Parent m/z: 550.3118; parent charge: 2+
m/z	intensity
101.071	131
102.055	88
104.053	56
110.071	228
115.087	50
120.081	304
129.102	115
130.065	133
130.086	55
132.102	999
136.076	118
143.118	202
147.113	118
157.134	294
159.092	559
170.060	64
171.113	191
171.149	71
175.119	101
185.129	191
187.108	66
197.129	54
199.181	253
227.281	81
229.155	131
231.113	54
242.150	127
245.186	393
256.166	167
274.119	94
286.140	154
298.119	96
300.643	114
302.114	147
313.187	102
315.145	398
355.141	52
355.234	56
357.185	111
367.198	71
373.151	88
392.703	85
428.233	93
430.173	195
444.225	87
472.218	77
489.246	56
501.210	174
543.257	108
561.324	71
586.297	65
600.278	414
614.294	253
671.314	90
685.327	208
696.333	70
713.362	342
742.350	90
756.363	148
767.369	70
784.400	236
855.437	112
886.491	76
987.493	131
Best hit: VADWQIAAIL (99%)
PTMs: none; Elemental formula: C52H82N12O14; Intensity explained: 49%; Bonds covered: 8 of 9; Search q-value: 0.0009; Measured neutral mass: 1098.609 Da; Termini: one end was not made by the enzyme; Residues the ladder does not order: V1-A2
Matched peaks:
132.10  y_1
245.19  y_2
171.11  b_2
286.14  b_3
472.22  b_4
600.28  b_5
713.36  b_6
784.40  b_7
855.44  b_8
696.33  b_6-NH3
767.37  b_7-NH3
143.12  a_2
444.23  a_4
256.17  internal-IAA
313.19  internal-QIA
373.15  internal-ADW
428.23  internal-WQI
430.17  internal-DWQ
501.21  internal-ADWQ
543.26  internal-DWQI
101.07  imm Q
159.09  imm W

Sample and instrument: Digest: trypsin. Spectra were acquired by HCD fragmentation.